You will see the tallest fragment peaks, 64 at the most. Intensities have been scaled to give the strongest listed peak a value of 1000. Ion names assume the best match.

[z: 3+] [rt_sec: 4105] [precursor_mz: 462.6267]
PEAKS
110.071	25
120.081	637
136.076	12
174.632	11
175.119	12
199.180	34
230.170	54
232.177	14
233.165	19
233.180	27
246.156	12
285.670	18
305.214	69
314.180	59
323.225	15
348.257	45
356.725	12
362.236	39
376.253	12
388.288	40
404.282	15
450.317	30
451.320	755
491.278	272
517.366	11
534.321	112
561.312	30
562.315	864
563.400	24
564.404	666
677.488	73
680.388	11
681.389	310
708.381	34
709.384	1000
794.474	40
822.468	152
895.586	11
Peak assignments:
  120.081 F immonium
  305.214 whole tag
  362.236 b1
  451.320 y1
  491.278 b2
  534.321 a3
  562.315 b3
  564.404 y2
  677.488 y3
  681.389 a4
  709.384 b4
  794.474 a5
  822.468 b5
  895.586 y5
Ranking:
- [TMTpro]-GEAFILK[TMTpro] | 0.99
Molecular formula: C53[13C]14H110N10[15N]4O16
Precursor error: +0.5 ppm
Matched intensity: 90%
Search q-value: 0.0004
Measured neutral mass: 1384.858 Da

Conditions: The sample originates from Rattus norvegicus. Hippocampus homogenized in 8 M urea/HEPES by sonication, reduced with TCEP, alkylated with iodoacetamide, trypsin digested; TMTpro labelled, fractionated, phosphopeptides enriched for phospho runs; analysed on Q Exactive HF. Sample details: material: hippocampus; time: aged (70 weeks old at start); tmt mix: ethanol gavage and water gavage rats; fraction: 10. Digest: trypsin. For these measurements the instrument was Q Exactive HF.